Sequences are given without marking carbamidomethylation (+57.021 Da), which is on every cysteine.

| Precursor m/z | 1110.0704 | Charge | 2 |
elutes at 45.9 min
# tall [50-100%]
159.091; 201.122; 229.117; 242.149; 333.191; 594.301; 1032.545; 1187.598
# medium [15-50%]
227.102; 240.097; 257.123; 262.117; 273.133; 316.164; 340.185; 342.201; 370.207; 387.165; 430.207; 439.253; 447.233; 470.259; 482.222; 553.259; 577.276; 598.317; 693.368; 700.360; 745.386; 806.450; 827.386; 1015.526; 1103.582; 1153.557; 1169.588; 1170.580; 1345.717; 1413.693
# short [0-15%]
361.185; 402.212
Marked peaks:
- y2+ +WK, 333.191
- y3+ +N, 447.233
- y4+ +F, 594.301
- y5+ +V, 693.368
- y6+ +I, 806.450
- y8+ +PE, 1032.545
- y9+ +A, 1103.582
- y11+ +NK, 1345.717
- b2+ +DL, 229.117
- b3+ +L, 342.201
- b4+ +Q, 470.259
- b5+ +Q, 598.317
- b6+ +F, 745.386
- b10+, 1187.598
- b12+ +PE, 1413.693
- y2-NH3+, 316.164
- y3-NH3+, 430.207
- y4-NH3+, 577.276
- y8-NH3+, 1015.526
- b10-H2O+, 1169.588
- b10-NH3+, 1170.580
- a2+, 201.122
- int PE, 227.102
- int LQ, 242.149
- int QQ, 257.123
- int FN, 262.117
- int PEI, 340.185
- int VFN, 361.185
- int LQQ, 370.207
- int PEIV, 439.253
- int PEIVFN, 700.360
- immonium W, 159.091
ID: DLLQQFENKAPEIVFNWK - secure
Chemical formula: C104H155N25O29 | Intensity explained: 87% | Backbone bonds with an ion: 13 of 17 | Protein: Glu/Leu/Phe/Val dehydrogenase, C terminal (Fjoh_0457, A5FMS4) | Location: 3-20 | Protein's organism: Flavobacterium johnsoniae

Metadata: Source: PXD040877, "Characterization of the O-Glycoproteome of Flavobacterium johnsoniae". Species sampled: Flavobacterium johnsoniae UW101. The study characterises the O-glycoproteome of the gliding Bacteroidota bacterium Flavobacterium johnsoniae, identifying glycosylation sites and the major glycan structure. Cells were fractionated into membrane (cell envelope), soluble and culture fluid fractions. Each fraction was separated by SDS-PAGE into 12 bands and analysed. Sample details: strain: UW101; material: soluble fraction; extract: SDS-PAGE gel bands, trypsin digest. Peptides were generated by digestion with trypsin. Mass spectrometer: Orbitrap Fusion Lumos.